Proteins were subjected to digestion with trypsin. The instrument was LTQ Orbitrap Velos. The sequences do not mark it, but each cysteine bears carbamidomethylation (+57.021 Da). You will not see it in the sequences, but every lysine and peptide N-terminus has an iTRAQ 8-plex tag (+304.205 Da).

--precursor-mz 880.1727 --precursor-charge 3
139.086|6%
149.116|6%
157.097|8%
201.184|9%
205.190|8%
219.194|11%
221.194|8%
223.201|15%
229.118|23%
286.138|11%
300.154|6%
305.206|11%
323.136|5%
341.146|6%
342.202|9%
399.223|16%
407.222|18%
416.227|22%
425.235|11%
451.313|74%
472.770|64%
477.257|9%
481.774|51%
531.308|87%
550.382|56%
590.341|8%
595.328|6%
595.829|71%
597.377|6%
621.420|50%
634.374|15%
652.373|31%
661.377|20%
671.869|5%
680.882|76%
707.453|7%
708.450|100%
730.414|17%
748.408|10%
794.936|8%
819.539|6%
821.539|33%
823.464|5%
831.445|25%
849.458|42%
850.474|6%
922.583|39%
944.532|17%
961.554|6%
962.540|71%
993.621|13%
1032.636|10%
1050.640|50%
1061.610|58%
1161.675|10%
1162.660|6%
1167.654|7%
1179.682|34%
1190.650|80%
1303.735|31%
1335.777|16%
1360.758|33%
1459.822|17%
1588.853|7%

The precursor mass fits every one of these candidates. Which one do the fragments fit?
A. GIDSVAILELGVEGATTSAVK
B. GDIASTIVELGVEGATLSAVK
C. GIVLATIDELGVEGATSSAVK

GDIASTIVELGVEGATLSAVK, labeled B. b and y ions matched to peaks: 6 for A, 22 for B and 4 for C.

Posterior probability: 99%
Annotation: 708.45 y4 | 1190.65 b9 | 451.31 y1 | 962.54 b7 | 1061.61 b8 | 550.38 y2 | 1050.64 y8 | 621.42 y3 | 849.46 b6 | 922.58 y6 | 1179.68 y9 | 1360.76 b11 | 821.54 y5 | 1303.74 b10 | 831.45 b6-H2O | 229.12 internal DI | 661.38 b4 | 944.53 b7-H2O | 1459.82 b12 | 1335.78 y11 | 399.22 internal VELG | 993.62 y7 | 286.14 internal GVE | 748.41 b5 | 1032.64 y8-H2O | 1161.68 y9-H2O | 342.20 internal IVE | 477.26 b2 | 157.10 internal GV | 590.34 b3 | 1588.85 b13 | 1162.66 y9-NH3 | 300.15 internal DIA